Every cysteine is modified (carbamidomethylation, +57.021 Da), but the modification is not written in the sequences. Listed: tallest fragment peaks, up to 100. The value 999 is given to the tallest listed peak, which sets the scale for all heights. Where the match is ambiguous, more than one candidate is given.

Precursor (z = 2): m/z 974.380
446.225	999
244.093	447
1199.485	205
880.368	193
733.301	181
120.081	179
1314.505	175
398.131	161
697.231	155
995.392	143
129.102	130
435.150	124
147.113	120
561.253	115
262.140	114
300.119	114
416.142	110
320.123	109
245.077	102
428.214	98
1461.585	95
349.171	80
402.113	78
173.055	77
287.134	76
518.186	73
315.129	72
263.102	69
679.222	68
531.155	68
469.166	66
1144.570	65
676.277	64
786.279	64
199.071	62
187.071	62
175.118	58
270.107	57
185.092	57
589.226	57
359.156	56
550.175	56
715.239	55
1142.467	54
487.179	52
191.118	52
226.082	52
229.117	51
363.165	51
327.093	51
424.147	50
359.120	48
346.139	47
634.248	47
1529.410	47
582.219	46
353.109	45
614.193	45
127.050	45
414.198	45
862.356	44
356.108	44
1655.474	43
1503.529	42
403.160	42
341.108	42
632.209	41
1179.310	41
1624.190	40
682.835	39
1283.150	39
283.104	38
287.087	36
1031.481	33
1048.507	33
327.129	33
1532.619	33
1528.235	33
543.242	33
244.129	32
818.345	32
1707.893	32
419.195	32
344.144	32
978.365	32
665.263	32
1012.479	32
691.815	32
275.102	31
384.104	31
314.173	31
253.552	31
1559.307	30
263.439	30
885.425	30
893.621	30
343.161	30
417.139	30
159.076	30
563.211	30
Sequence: GDAGDAFDGFDFGDDPSDK - confident, 99%
Modifications: none
Calculated monoisotopic mass: 1946.7442 Da
Intensity explained: 63%
Bond coverage: 16 of 18
Source protein: Fibrinogen gamma chain (FGG, P02679)
Position in protein: 310-328
Organism: Homo sapiens
Observed mass: 1946.745 Da
Residues the ladder does not order: G1-D2, G4-D5
Matched peaks:
mz,ion
120.081,imm. F
129.102,y1-H2O
147.113,y1
159.076,internal DA-CO
173.055,b2
185.092,internal PS
187.071,internal DA
226.082,b3-H2O
244.093,b3
244.129,y2-H2O
262.140,y2
263.102,internal FD
283.104,b4-H2O
300.119,internal DPS
315.129,internal AGDA
320.123,internal FDG
349.171,y3
359.120,internal DAGD
398.131,b5-H2O
416.142,b5
428.214,y4-H2O
435.150,internal DGFD
446.225,y4
469.166,b6-H2O
487.179,b6
543.242,y5-H2O
561.253,y5
634.248,b7
676.277,y6
733.301,y7
862.356,y8-H2O
880.368,y8
978.365,y9-NH3
995.392,y9
1142.467,y10
1199.485,y11
1314.505,y12
1461.585,y13
1532.619,y14

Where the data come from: The sample is from Homo sapiens. Conditions of this sample: clinical group: histologically normal; time: adult; material: esophagus; extract: basic reversed-phase peptide fractionation; method: basic reversed-phase fractionation, LTQ Orbitrap Elite; fraction: 11. The technique used to fragment the peptides was HCD.